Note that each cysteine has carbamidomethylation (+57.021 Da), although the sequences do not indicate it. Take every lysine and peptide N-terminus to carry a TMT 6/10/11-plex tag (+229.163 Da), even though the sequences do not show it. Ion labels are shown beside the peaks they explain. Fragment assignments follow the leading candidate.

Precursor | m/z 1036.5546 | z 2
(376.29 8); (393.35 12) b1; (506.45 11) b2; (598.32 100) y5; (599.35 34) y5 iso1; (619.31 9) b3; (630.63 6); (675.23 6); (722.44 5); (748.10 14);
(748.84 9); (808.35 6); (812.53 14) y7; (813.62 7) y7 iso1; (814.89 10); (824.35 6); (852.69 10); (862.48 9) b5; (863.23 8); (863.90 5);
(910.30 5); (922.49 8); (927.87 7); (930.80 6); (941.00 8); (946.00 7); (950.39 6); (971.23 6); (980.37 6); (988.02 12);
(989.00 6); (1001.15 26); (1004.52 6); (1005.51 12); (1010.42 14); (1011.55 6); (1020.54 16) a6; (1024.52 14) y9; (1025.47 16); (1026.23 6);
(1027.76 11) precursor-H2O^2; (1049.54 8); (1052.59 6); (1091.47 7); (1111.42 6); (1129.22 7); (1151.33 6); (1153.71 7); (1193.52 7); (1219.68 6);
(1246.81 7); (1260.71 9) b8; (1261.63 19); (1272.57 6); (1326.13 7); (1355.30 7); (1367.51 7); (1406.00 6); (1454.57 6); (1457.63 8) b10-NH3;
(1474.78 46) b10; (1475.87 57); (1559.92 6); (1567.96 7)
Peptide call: YILENWPDVDPNVLR (0.99)
Elemental formula: C93[13C]4H147N22[15N]O27 | Intensity explained: 40% | Backbone bonds with an ion: 7 of 14 | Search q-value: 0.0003 | Protein: Histone H1/5 (PAPYR_8707, A0ABQ8UA44) | Position in protein: 80-94 | Taxon: Paratrimastix pyriformis

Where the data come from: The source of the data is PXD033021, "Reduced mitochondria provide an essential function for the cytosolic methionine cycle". The sample is from Paratrimastix pyriformis. The sample: material: cells; tmt channels: differential centrifugation subcellular fractions (LOPIT). Proteins were digested with trypsin. The fragmentation method was CID, and the measurements were made on Orbitrap Fusion. Low-resolution MS/MS; allow 0.5 m/z on fragment masses.